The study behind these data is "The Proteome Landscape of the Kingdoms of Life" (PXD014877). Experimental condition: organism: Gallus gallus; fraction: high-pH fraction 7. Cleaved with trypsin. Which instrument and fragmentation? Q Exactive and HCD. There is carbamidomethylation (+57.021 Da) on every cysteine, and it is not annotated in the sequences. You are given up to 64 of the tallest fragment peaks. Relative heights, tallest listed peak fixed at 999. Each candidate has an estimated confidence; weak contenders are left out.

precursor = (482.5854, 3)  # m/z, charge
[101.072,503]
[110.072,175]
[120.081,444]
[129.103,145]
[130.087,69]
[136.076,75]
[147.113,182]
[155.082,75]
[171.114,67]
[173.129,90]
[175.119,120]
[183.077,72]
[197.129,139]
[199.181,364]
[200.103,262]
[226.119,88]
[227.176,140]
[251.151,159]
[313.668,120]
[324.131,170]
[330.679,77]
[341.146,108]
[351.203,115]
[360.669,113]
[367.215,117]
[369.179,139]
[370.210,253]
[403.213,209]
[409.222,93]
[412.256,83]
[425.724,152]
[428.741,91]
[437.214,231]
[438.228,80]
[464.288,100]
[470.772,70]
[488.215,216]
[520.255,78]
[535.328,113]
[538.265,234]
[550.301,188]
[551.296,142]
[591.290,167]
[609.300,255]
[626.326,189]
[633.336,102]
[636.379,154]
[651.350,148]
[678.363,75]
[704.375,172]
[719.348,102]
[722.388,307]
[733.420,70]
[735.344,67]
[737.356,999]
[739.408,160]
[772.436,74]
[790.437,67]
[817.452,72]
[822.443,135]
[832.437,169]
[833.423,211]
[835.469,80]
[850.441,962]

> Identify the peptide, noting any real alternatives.
#1 DPQFPAGPTALGFK (high, 99%)

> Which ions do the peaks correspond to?
147.113 y1, 351.203 y3, 464.288 y4, 535.328 y5, 636.379 y6, 733.420 y7, 367.215 y7(2+), 790.437 y8, 341.146 b3, 488.215 b4, 129.103 y1-18, 130.087 y1-17, 772.436 y8-18, 470.772 y10-18(2+), 101.072 Q immonium, 120.081 F immonium

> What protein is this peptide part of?
Calpain-1 catalytic subunit (P00789, Gallus gallus), residues 51 to 64 (other genes whose proteins hold it: 2).

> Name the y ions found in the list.
y1, y3, y4, y5, y6, y7 and y8.

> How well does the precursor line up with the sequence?
By calculation the m/z is 482.5856, which means an error of -0.5 ppm.